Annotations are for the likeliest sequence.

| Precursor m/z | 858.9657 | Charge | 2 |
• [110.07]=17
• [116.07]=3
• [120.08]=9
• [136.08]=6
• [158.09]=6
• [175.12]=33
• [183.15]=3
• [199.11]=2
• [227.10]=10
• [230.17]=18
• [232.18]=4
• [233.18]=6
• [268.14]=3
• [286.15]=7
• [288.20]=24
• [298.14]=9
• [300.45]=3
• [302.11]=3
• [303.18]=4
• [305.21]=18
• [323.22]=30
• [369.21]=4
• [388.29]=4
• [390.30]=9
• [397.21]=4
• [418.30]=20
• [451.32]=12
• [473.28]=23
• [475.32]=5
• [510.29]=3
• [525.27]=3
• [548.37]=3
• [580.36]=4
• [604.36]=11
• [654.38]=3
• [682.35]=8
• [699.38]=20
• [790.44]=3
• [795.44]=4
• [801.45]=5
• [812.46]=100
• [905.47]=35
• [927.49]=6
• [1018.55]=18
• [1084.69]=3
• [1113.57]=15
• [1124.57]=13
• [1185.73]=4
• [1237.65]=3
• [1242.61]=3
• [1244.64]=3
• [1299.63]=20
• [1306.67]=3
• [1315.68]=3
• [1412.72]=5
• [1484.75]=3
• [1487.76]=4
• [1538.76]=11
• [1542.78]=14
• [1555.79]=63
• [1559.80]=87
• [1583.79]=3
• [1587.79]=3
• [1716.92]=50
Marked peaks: 158.09 (y1-NH3), 175.12 (y1), 199.11 (internal-PE-CO), 227.10 (internal-PE), 286.15 (y2-NH3), 298.14 (internal-PEA), 302.11 (internal-WD), 303.18 (y2), 305.21 (tag ion), 390.30 (a1), 397.21 (internal-PEAV), 418.30 (b1), 473.28 (y4), 475.32 (b2), 525.27 (internal-PEAVQ), 604.36 (b3), 682.35 (y6-NH3), 699.38 (y6), 790.44 (b4), 795.44 (y7-NH3), 812.46 (y7), 905.47 (b5), 927.49 (y8), 1018.55 (b6), 1113.57 (y9), 1242.61 (y10), 1244.64 (b8), 1299.63 (y11), 1315.68 (b9), 1716.92 (p)
Rank 1: (tmtpro)-LGEWDLPEAVQR
Match confidence: high
Could also be: -
PTMs: a TMTpro tag on the N-terminus | Formula: C71[13C]7H122N18[15N]2O23 | Precursor mass error: +0.1 ppm | Cleavages seen: 10 of 11 | Protein match: Threonine--tRNA ligase, mitochondrial (TARS2, Q9BW92) | Protein's organism: Homo sapiens | Precursor neutral mass: 1715.917 Da

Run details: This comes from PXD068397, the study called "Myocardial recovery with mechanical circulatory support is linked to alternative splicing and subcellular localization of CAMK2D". Species of origin: Homo sapiens. The digest was prepared with trypsin. Recorded on Q Exactive HF-X. The peak lists were processed by MaxQuant, which moves fragments of known charge to their 1+ m/z.